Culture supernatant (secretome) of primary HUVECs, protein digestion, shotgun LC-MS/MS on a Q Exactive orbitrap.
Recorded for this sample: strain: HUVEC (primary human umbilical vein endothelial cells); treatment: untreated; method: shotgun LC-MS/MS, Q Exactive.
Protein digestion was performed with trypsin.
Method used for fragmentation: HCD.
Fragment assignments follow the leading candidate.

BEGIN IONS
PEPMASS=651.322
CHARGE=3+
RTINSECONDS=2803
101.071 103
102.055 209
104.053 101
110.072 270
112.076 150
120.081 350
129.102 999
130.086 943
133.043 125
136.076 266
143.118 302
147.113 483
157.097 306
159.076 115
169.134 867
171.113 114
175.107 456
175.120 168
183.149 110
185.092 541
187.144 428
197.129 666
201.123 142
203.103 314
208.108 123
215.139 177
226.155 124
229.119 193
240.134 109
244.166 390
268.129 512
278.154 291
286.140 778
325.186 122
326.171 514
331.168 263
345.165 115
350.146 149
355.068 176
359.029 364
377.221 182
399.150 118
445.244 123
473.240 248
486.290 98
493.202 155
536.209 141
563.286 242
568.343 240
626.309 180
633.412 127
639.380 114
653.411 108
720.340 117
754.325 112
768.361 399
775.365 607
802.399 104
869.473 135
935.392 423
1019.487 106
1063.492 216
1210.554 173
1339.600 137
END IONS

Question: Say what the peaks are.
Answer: 147.113 is y1, 278.154 is y2, 377.221 is y3, 563.286 is y5, 775.365 is y7, 935.392 is y8, 1063.492 is y9, 1210.554 is y10, 1339.600 is y11, 768.361 is y13++, 203.103 is b2, 129.102 is y1-H2O, 130.086 is y1-NH3, 185.092 is b2-H2O, 286.140 is b3-H2O, 175.107 is a2, 326.171 is PVE internal, 399.150 is PDGE internal, 473.240 is PVEF internal, 102.055 is imm E, 104.053 is imm M, 120.081 is imm F, 133.043 is imm C(cam)

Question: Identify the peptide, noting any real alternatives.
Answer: TTTLPVEFKC[Carbamidomethyl]PDGEVMK (99%)

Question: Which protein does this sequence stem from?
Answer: CCN family member 2 (CCN2, P29279), residues 298 to 314.